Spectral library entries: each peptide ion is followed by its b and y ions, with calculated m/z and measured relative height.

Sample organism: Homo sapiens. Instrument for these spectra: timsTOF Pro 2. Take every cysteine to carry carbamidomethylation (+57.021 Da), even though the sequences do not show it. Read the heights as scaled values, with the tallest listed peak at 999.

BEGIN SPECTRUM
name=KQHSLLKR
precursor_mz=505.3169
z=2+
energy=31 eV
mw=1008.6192
m/e        int        assignment
--------------------------------
394.2197   541        b3
416.2980   329        y3
481.2518   635        b4
529.3820   482        y4
594.3358   600        b5
616.4141   999        y5
707.4199   365        b6
753.4730   623        y6
881.5316   435        y7
END SPECTRUM

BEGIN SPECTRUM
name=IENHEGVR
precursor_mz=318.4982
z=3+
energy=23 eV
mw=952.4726
m/e        int        assignment
--------------------------------
274.1874   166        y2
299.1588   376        y5(2+)
331.2088   999        y3
357.1768   630        b3
460.2514   833        y4
597.3104   840        y5
840.3959   109        y7
END SPECTRUM

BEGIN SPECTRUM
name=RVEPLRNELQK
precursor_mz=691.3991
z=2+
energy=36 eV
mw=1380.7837
m/e        int        assignment
--------------------------------
385.2194   333        b3
482.2722   615        b4
517.2980   999        y4
595.3562   448        b5
631.3409   141        y5
787.4421   128        y6
997.5789   282        y8
END SPECTRUM

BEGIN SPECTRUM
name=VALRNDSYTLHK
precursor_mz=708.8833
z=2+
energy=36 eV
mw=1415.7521
m/e        int        assignment
--------------------------------
397.2558   106        y3
498.3035   999        y4
554.3409   298        b5
669.3679   319        b6
748.3988   117        y6
756.3999   298        b7
863.4258   330        y7
919.4632   393        b8
1020.5109  670        b9
1133.5698  404        y9
1133.5950  808        b10
END SPECTRUM

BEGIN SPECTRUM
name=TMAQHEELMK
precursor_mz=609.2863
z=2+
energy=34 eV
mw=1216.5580
m/e        int        assignment
--------------------------------
233.0954   280        b2
278.1533   210        y2
304.1326   754        b3
432.1911   263        b4
520.2800   999        y4
569.2501   193        b5
649.3225   815        y5
698.2927   307        b6
786.3815   850        y6
827.3352   999        b7
914.4400   421        y7
940.4193   184        b8
985.4772   228        y8
END SPECTRUM

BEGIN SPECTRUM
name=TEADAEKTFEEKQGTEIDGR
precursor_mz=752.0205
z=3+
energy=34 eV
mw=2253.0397
m/e        int        assignment
--------------------------------
232.1404   119        y2
302.1347   376        b3
347.1674   238        y3
417.1616   211        b4
438.2145   504        y8(2+)
460.2514   247        y4
488.1987   449        b5
502.2620   687        y9(2+)
561.7511   385        b10(2+)
566.7833   871        y10(2+)
589.2940   257        y5
617.2413   202        b6
626.2724   257        b11(2+)
631.3046   504        y11(2+)
690.3199   532        b12(2+)
690.3417   467        y6
704.8388   284        y12(2+)
745.3363   211        b7
747.3632   999        y7
754.3492   477        b13(2+)
755.3626   275        y13(2+)
782.8599   486        b14(2+)
819.4101   742        y14(2+)
833.3837   101        b15(2+)
846.3840   477        b8
875.4218   559        y8
883.9314   596        y15(2+)
897.9050   202        b16(2+)
919.4500   394        y16(2+)
976.9634   990        y17(2+)
993.4524   92         b9
1003.5167  101        y9
1011.9606  605        b18(2+)
1012.4820  412        y18(2+)
1077.0033  247        y19(2+)
1122.4950  202        b10
1132.5593  92         y10
1251.5376  458        b11
1379.6326  101        b12
END SPECTRUM

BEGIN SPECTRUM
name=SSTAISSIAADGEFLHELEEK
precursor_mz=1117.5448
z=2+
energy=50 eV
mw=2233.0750
m/e        int        assignment
--------------------------------
276.1190   815        b3
347.1561   282        b4
405.1980   999        y3
460.2402   836        b5
518.2820   271        y4
547.2722   119        b6
634.3043   130        b7
647.3246   250        y5
747.3883   109        b8
784.3835   640        y6
818.4254   261        b9
889.4625   130        b10
897.4677   228        y7
1004.4895  337        b11
1044.5360  109        y8
1173.5786  554        y9
1230.6001  119        y10
1337.6219  315        b14
1345.6271  109        y11
1416.6642  597        y12
1487.7013  152        y13
1587.7649  152        b16
1600.7853  109        y14
END SPECTRUM

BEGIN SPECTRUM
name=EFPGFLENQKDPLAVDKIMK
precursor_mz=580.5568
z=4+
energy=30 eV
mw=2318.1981
m/e        int        assignment
--------------------------------
402.7360   361        y7(2+)
519.3323   916        y4
634.3593   347        y5
733.4277   375        y6
750.4161   999        y13(2+)
804.4648   402        y7
814.9374   139        y14(2+)
973.5244   472        y17(2+)
1014.6016  278        y9
1129.6285  208        y10
END SPECTRUM